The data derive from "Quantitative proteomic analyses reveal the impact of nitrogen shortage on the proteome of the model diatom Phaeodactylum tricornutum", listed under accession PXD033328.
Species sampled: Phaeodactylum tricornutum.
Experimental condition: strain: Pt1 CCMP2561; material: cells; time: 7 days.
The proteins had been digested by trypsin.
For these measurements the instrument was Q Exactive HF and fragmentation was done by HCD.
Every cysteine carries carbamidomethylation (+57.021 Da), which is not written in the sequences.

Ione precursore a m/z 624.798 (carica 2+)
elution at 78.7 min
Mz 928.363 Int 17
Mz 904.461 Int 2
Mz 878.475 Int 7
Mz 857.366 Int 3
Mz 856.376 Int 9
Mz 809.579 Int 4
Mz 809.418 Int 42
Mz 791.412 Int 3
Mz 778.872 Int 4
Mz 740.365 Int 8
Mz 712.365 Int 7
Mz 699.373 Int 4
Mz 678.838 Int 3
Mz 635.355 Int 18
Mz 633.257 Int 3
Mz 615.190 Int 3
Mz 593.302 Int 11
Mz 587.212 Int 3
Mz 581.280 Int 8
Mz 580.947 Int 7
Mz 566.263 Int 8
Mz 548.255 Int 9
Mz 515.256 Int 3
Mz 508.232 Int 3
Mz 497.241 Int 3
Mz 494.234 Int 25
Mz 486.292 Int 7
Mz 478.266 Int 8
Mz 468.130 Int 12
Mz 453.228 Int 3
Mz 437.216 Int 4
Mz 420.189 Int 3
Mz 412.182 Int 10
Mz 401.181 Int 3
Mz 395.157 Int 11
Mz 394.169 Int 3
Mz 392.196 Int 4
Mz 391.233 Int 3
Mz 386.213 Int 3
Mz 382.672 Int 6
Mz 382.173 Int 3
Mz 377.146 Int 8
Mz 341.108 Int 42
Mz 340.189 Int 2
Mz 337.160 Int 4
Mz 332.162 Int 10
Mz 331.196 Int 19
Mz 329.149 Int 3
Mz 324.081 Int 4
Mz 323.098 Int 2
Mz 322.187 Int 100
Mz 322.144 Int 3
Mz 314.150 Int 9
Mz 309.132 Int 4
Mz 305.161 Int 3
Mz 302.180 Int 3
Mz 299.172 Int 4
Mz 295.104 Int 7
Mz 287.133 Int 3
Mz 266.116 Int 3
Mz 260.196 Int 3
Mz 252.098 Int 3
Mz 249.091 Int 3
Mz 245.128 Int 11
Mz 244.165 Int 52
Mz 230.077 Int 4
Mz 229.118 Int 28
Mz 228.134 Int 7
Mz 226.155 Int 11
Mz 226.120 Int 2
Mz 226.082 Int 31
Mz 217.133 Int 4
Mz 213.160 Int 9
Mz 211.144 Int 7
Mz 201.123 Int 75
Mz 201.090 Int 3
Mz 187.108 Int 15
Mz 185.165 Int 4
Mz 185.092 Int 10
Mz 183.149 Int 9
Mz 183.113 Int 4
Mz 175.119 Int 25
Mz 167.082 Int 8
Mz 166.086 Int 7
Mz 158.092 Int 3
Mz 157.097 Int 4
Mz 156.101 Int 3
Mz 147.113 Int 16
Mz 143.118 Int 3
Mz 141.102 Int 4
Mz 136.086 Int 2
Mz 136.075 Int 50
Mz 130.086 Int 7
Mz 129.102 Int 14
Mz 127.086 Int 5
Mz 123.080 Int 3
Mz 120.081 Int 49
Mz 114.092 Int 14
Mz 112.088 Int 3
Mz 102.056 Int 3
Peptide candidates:
1) [Gln->pyro-Glu]-QNDVPSFFSPK (high, 99%)
Modifications: cyclisation to pyroglutamate on the N-terminus
Chemical formula: C58H81N13O18
Monoisotopic mass: 1247.5823 Da
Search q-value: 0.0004
Measured neutral mass: 1247.581 Da
Order taken from the database: Q1-N2, S6-F7
Fragment ions:
imm F	120.081
y1-H2O+	129.102
y1-NH3+	130.086
y1+	147.113
b2+	226.082
y2-H2O+	226.155
y2+	244.165
int(PSF-H2O)	314.150
b3-H2O+	323.098
b3-NH3+	324.081
y3+	331.196
int(PSF)	332.162
b3+	341.108
int(SFF)	382.173
y4+	478.266
int(PSFFS)	566.263
y6+	712.365
y7-H2O+	791.412
y7+	809.418